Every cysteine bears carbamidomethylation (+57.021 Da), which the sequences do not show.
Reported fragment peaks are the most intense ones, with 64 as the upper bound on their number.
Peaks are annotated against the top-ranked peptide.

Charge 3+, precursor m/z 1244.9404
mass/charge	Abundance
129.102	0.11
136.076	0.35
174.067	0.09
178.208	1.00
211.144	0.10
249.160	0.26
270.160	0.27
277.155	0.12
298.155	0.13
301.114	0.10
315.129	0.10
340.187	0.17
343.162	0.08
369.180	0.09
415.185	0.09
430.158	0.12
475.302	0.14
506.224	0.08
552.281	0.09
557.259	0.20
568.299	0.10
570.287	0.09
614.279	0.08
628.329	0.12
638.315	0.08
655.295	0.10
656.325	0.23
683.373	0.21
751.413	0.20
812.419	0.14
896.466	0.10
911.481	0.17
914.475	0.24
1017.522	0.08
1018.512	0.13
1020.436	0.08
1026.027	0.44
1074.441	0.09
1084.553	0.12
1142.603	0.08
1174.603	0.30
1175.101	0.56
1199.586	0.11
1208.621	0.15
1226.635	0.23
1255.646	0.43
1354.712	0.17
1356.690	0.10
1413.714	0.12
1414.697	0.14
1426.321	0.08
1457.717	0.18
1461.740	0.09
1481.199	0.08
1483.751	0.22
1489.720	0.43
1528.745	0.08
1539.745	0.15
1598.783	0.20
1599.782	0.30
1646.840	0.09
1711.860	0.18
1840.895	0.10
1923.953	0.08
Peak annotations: none
Best match: no confident match

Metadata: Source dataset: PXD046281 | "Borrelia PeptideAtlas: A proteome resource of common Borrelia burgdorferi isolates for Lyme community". In terms of species, the sample is from Borreliella burgdorferi. Experimental condition: run type: fraction series; strain: B31-5A4; extract: total proteome, high pH reversed-phase fractionation; fraction: fraction 4.